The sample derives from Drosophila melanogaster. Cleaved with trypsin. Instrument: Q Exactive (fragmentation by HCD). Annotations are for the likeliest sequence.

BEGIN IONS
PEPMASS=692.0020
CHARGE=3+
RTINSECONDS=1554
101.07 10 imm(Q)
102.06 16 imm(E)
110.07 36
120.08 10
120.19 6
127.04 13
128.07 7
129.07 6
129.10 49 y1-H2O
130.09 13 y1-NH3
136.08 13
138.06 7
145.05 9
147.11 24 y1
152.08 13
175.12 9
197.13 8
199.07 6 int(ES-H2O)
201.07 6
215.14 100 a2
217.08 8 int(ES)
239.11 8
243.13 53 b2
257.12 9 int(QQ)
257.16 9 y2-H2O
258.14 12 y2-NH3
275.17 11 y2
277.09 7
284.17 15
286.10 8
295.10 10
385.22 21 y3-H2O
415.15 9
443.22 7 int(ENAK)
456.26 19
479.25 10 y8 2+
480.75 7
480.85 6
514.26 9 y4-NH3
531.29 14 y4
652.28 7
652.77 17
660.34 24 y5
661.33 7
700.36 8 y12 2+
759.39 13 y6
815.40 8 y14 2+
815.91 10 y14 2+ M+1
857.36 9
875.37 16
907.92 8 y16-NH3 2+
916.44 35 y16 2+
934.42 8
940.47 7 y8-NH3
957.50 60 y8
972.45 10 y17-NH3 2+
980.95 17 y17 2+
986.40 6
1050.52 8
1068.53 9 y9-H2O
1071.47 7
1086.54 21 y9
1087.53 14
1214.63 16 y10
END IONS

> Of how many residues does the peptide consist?
A total of 18 residues.

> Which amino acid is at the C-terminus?
It is lysine (K).

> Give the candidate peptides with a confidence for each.
IESDTENAKEPTVEQQQK (almost certain, 99%)